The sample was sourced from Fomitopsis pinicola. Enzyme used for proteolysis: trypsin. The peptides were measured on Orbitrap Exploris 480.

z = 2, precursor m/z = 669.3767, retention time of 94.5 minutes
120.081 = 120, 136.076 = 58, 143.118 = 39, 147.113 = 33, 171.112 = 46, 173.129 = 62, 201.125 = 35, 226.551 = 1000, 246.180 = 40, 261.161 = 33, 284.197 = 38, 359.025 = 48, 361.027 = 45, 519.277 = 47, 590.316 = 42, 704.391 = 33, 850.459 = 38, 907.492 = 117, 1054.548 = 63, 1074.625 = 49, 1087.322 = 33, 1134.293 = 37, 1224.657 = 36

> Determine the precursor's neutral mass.
Evaluating 2 × (m/z − 1.00728) gives 1336.739 Da.

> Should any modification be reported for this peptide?
Modifications to report: none.

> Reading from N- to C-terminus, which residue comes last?
Lysine (K).

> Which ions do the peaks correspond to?
imm F 120.081, y9+ 907.492, y10+ 1054.548, y5+ 519.277, b2+ 171.112, y6+ 590.316, y2+ 246.180, a2+ 143.118, y8+ 850.459, b3+ 284.197, y12+ 1224.657, y1+ 147.113

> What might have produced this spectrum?
LGLFGFLAGSEVK
Match confidence: 99%
Alternative assignments: nothing close

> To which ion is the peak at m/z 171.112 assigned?
Peak m/z 171.112 -> b2+: the first 2 residues (LG), charge 1+.

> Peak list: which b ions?
b2 and b3.

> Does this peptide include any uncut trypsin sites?
No site was missed.